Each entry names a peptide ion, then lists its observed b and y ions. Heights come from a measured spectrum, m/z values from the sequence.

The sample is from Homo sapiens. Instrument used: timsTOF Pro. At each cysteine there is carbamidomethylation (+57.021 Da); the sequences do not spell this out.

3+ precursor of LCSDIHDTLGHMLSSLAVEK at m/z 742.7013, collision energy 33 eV
(276.1554 0.70) (y2+)
(446.2609 0.43) (y4+)
(557.7999 1.00) (y10++)
(586.3106 0.51) (y11++)
(625.2852 0.75) (b11++)
(693.3765 0.45) (y13++)
(733.4091 0.70) (y7+)
(747.3474 0.45) (b13++)
(790.8634 0.70) (b14++)
(819.4194 0.59) (y15++)
(841.3509 0.36) (b7+)
(846.4931 0.89) (y8+)
(875.9614 0.64) (y16++)
(890.9214 0.88) (b16++)
(933.4749 0.47) (y17++)
(975.9742 0.42) (b18++)
(976.9910 0.76) (y18++)
(977.5336 0.31) (y9+)
(1112.5040 0.47) (b10+)
(1114.5925 0.33) (y10+)

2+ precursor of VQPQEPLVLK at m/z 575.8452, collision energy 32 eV
(228.1343 0.64) (b2+)
(260.1969 0.47) (y2+)
(472.3493 0.48) (y4+)
(569.4021 0.90) (y5+)
(698.4447 0.35) (y6+)
(826.5033 0.49) (y7+)
(923.5560 1.00) (y8+)

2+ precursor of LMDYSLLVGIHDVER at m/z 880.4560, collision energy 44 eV
(304.1616 0.29) (y2+)
(360.1588 0.34) (b3+)
(403.2299 0.39) (y3+)
(518.2569 1.00) (y4+)
(610.2542 0.42) (b5+)
(655.3158 0.43) (y5+)
(723.3382 0.39) (b6+)
(768.3999 0.46) (y6+)
(825.4213 0.53) (y7+)
(836.4222 0.43) (b7+)
(924.4897 0.62) (y8+)
(935.4907 0.29) (b8+)
(1037.5739 0.62) (y9+)
(1237.6899 0.27) (y11+)

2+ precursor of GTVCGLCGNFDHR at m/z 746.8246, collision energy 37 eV
(258.1448 0.06) (b3+)
(312.1779 0.35) (y2+)
(418.1755 0.05) (b4+)
(427.2048 0.05) (y3+)
(475.1970 0.14) (b5+)
(574.2732 0.11) (y4+)
(588.2810 0.16) (b6+)
(688.3162 0.26) (y5+)
(745.3376 0.78) (y6+)
(748.3116 0.18) (b7+)
(805.3331 0.03) (b8+)
(905.3683 1.00) (y7+)
(919.3760 0.04) (b9+)
(1018.4523 0.19) (y8+)
(1066.4445 0.08) (b10+)
(1075.4738 0.79) (y9+)
(1181.4714 0.06) (b11+)
(1235.5044 0.29) (y10+)
(1318.5303 0.03) (b12+)
(1334.5729 0.07) (y11+)